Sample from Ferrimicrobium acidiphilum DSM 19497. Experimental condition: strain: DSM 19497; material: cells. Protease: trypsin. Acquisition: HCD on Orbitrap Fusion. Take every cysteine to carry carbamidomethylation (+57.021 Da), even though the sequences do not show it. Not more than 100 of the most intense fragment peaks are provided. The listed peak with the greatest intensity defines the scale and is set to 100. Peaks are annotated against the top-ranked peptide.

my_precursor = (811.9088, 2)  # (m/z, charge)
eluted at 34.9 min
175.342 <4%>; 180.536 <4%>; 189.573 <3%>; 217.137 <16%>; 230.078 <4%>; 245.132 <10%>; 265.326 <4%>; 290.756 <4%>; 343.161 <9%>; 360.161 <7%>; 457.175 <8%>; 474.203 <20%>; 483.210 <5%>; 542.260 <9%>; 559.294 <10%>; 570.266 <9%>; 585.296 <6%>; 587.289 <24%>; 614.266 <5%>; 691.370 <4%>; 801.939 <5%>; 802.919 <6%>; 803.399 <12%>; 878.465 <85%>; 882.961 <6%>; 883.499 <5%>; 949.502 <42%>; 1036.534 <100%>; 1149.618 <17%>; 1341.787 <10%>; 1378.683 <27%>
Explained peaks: {"a2": 217.137, "int DN": 230.078, "b2": 245.132, "int IDN": 343.161, "b3": 360.161, "b4-NH3": 457.175, "b4": 474.203, "a5": 559.294, "b5-NH3": 570.266, "b5": 587.289, "p-NH3 2+": 803.399, "y8": 878.465, "y9": 949.502, "y10": 1036.534, "y11": 1149.618, "y13": 1378.683}
Matches:
  MIDNLSAPSDATLFK, probability 90%
Modifications: none; Calculated mass: 1621.8022 Da; Intensity explained: 84%; Cleavages seen: 6 of 14; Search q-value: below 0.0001; Taxon: Ferrimicrobium acidiphilum; Precursor neutral mass: 1621.803 Da; Specificity: one end was not made by the enzyme